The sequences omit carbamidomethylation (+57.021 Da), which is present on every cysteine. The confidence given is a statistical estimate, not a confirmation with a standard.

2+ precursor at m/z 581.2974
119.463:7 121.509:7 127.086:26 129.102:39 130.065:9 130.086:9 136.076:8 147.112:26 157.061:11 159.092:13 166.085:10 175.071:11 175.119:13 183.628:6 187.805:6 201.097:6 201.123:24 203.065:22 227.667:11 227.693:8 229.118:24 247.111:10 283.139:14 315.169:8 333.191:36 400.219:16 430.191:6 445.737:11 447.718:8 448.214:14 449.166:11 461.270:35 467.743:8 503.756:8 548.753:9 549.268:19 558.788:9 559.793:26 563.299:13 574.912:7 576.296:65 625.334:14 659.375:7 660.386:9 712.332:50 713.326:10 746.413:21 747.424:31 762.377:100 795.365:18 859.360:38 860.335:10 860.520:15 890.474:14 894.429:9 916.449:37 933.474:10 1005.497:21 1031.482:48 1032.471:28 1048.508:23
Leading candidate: IDK(+43.01)WDGSAVK [90%]
Backbone bonds with an ion: 6 of 9 | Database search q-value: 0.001 | Neutral mass: 1160.580 Da
Ions assigned: {"762.377": "y7", "576.296": "y6", "1031.482": "y9-NH3", "129.102": "y1-H2O", "916.449": "y8-NH3", "461.270": "y5", "147.112": "y1", "229.118": "b2", "201.123": "a2", "1048.508": "y9", "400.219": "b3", "159.092": "imm W", "933.474": "y8", "130.086": "y1-NH3"}

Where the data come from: Origin (species): Homo sapiens. Sample conditions: material: colon biopsy tissue; clinical group: severe ulcerative colitis; treatment: none (no infliximab history). The digest was prepared with trypsin. The instrument in this experiment was Orbitrap Exploris 480; ions were fragmented by HCD.